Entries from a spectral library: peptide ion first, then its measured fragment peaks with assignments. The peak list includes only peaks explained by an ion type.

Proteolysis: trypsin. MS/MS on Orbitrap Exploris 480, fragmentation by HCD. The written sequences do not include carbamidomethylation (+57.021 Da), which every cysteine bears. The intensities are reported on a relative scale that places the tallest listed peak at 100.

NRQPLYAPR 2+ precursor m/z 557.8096
101.071:15.6% (immonium Q)
112.087:13.5% (immonium R-NH3)
136.075:10.3% (immonium Y)
158.092:19.7% (y1-NH3)
175.118:81.2% (y1)
254.124:28.7% (b2-NH3)
255.145:52.7% (y2-NH3)
271.149:38.7% (b2)
272.170:17.0% (y2)
326.180:13.9% (y3-NH3)
343.211:18.3% (y3)
382.182:13.1% (b3-NH3)
399.215:14.9% (b3)
548.801:11.7% (p-H2O(2+))
549.298:88.9% (p-NH3(2+))
716.410:100.0% (y6)
772.418:27.5% (b6)
815.458:11.8% (a7)
843.452:63.8% (b7)
844.459:73.4% (y7)
Certainty: 0.99